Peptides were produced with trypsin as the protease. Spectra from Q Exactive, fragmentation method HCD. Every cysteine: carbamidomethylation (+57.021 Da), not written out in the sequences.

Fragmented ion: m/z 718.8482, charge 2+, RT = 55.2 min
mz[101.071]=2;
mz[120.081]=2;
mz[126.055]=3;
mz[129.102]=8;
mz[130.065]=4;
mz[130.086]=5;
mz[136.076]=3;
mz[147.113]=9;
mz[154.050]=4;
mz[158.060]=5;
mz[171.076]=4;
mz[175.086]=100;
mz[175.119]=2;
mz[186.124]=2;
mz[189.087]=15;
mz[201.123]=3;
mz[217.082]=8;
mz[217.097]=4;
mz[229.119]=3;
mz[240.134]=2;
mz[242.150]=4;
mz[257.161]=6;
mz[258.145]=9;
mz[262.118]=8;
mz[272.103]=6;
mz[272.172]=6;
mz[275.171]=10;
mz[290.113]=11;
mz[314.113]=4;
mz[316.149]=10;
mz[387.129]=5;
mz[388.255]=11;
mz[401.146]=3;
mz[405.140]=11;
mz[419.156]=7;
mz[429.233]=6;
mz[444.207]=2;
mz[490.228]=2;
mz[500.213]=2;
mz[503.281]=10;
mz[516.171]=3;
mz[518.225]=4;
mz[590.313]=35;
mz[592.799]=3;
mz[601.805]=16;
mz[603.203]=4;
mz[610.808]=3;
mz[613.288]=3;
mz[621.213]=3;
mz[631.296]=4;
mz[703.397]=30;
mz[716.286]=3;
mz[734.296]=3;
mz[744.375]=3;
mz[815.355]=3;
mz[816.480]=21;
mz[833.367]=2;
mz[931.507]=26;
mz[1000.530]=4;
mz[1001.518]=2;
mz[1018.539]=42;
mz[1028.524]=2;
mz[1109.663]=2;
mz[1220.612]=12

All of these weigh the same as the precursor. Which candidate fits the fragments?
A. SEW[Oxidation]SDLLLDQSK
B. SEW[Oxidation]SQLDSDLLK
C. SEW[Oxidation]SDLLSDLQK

Answer: C
Matched b and y fragment ions: 12 for A, 7 for B and 15 for C.

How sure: very likely
Annotation: Imm-Q = 101.071, y1-H2O = 129.102, y1-NH3 = 130.086, y1 = 147.113, a2 = 189.087, int(LS) = 201.123, b2 = 217.082, int(DL) = 229.119, int(LQ) = 242.150, y2-H2O = 257.161, y2-NH3 = 258.145, int(W[Oxidation]S-CO) = 262.118, int(W[Oxidation]S-H2O) = 272.103, y2 = 275.171, int(W[Oxidation]S) = 290.113, int(SDL) = 316.149, int(W[Oxidation]SD-H2O) = 387.129, y3 = 388.255, b3-H2O = 401.146, int(W[Oxidation]SD) = 405.140, b3 = 419.156, int(SDLL) = 429.233, int(SDLQ) = 444.207, y4 = 503.281, int(W[Oxidation]SDL) = 518.225, y5 = 590.313, y10-H2O++ = 601.805, b5-H2O = 603.203, y10++ = 610.808, b5 = 621.213, y6 = 703.397, b6-H2O = 716.286, b6 = 734.296, y7 = 816.480, y8 = 931.507, y9-H2O = 1000.530, y9-NH3 = 1001.518, y9 = 1018.539, y10 = 1220.612